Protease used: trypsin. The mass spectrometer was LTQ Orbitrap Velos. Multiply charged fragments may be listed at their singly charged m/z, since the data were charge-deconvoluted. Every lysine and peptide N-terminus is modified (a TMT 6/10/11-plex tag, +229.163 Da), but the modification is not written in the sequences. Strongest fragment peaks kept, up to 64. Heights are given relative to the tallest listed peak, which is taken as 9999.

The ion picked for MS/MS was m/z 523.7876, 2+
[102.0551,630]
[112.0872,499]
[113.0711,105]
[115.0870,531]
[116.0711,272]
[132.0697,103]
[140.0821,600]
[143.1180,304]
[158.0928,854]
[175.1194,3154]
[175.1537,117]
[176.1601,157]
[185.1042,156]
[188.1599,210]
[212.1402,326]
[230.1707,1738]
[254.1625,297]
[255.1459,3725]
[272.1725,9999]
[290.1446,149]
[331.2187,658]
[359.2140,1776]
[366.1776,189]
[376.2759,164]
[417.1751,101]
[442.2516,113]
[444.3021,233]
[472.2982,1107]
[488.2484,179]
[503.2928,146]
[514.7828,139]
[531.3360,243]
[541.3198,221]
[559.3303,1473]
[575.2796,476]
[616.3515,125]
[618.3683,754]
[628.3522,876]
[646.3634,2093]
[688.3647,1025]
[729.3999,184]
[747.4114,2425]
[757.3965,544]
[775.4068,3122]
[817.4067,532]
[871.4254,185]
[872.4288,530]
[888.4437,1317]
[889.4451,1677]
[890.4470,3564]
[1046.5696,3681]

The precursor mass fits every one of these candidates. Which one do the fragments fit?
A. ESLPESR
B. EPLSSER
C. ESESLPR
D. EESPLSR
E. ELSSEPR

Answer E: ELSSEPR. Series b and y, matched ions: 5 for A, 3 for B, 6 for C, 6 for D and 10 for E.

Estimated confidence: 0.99
Peak labels: y2 at 272.1725 | y2-NH3 at 255.1459 | prec at 1046.5696 | y1 at 175.1194 | b5 at 775.4068 | a5 at 747.4114 | b4 at 646.3634 | b1 at 359.2140 | whole tag at 230.1707 | b3 at 559.3303 | b2 at 472.2982 | y6 at 688.3647 | b4-H2O at 628.3522 | y1-NH3 at 158.0928 | a4 at 618.3683 | a1 at 331.2187 | immonium E at 102.0551 | b5-H2O at 757.3965 | immonium R-NH3 at 112.0872 | y5 at 575.2796 | y2-H2O at 254.1625 | a3 at 531.3360 | a2 at 444.3021 | b3-H2O at 541.3198 | y4 at 488.2484 | prec-H2O²⁺ at 514.7828